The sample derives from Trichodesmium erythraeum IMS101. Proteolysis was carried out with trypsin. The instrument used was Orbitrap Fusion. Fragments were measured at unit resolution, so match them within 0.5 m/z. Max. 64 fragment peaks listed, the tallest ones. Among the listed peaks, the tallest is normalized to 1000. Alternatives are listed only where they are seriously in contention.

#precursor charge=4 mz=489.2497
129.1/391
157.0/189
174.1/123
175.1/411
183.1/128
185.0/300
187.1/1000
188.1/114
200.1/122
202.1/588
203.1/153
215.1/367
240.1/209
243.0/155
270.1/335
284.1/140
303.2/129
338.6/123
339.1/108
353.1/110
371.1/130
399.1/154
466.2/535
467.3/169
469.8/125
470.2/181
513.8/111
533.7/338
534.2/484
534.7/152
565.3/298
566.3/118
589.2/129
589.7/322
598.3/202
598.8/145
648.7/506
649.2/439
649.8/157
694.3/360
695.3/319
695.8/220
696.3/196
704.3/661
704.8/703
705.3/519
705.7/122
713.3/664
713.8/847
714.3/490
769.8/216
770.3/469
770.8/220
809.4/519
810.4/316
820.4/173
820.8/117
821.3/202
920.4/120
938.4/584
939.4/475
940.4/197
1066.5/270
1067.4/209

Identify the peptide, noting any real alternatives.
SNLTIETEKEDEVYKR
ID confidence: near certain, 99%
Next best: none

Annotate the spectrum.
y1-H2O at 157.0; a2 at 174.1; y1 at 175.1; b2-NH3 at 185.0; b2 at 202.1; y2 at 303.2; b4-NH3 or y9+++ at 399.1; y3 at 466.2; y3 M+1 at 467.3; y12+++ at 513.8; y8++ at 534.2; y4 at 565.3; y4 M+1 at 566.3; y9-H2O++ at 589.2; y9++ at 598.3; y10++ at 648.7; y5 at 694.3; b12++ at 695.8; y11++ at 713.8; y12++ at 770.3; y6 at 809.4; y6 M+1 at 810.4; y13++ at 820.4; y7-H2O at 920.4; y7 at 938.4; y8 at 1066.5; y8 M+1 at 1067.4

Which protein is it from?
Ferredoxin (2Fe-2S) (Tery_4539, Q10W55), residues 91 to 106.

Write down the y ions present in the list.
y1, y2, y3, y4, y5, y6, y7, y8, y9, y10, y11, y12 and y13.